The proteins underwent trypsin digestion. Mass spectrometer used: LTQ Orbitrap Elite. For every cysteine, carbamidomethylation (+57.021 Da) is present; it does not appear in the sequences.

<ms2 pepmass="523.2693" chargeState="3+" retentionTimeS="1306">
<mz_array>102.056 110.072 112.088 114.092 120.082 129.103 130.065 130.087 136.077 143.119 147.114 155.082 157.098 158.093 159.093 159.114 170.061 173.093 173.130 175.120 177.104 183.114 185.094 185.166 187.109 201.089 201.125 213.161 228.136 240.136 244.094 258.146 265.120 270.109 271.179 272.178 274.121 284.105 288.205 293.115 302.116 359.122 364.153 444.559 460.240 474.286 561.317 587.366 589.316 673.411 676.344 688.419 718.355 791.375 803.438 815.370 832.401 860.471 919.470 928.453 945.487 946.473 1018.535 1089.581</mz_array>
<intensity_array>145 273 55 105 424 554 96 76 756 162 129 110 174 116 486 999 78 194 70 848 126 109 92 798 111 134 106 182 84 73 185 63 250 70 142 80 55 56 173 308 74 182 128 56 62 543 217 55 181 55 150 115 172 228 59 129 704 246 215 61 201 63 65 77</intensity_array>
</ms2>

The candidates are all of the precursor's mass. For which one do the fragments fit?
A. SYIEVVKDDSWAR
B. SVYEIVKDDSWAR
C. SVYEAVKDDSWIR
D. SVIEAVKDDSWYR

C, that is, SVYEAVKDDSWIR.

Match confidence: 99%
Assigned peaks:
* 175.120 = y1
* 288.205 = y2
* 474.286 = y3
* 561.317 = y4
* 676.344 = y5
* 791.375 = y6
* 919.470 = y7
* 460.240 = y7^2
* 1018.535 = y8
* 1089.581 = y9
* 187.109 = b2
* 158.093 = y1-NH3
* 271.179 = y2-NH3
* 159.114 = a2
* 364.153 = internal YEA
* 102.056 = E immonium
* 112.088 = R-NH3 immonium
* 136.077 = Y immonium
* 159.093 = W immonium